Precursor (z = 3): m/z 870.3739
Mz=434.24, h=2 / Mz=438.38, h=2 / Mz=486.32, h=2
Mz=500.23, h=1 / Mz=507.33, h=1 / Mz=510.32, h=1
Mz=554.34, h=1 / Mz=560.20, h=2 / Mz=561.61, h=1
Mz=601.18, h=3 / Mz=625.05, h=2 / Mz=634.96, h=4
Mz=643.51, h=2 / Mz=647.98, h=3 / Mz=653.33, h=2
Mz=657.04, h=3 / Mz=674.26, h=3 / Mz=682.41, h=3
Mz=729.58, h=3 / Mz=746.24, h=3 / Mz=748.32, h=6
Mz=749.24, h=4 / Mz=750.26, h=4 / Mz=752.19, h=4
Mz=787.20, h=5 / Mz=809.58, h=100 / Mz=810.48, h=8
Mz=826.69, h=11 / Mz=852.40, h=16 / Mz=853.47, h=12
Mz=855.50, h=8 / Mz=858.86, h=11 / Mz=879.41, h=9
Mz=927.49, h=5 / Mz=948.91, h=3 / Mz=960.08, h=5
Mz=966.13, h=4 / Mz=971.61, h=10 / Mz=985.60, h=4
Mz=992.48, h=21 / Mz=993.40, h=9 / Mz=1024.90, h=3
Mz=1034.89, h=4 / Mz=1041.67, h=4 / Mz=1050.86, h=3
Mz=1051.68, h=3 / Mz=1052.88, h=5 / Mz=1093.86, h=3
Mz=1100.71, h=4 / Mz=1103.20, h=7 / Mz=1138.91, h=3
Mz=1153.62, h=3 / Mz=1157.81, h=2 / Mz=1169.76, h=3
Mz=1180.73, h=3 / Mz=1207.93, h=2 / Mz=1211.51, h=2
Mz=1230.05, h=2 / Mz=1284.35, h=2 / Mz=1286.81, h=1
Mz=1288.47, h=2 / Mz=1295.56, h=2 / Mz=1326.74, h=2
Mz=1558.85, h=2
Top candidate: [Delta:H(2)C(2)]-IMYSNDELPPEQDDTSFYSGM[Oxidation]K, probable, 85%; alternatively other, unlikely, 15%
Theoretical neutral mass: 2608.0985 Da | Error: +0.5 ppm | Matched intensity: 41% | Bond coverage: 6 of 21 | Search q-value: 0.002
Matched peaks:
- 601.18: y5
- 748.32: y6 +F
- 647.98: y11^2
- 809.58: y14^2 +PPE
- 434.24: b3 +[Delta:H(2)C(2)]-IMY
- 879.41: b7
- 992.48: b8 +L
- 993.40: b8 isotope

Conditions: Sample: Arabidopsis thaliana. The enzyme used for digestion was trypsin. Acquired on LTQ Orbitrap Velos. Fragment tolerance: 0.5 m/z.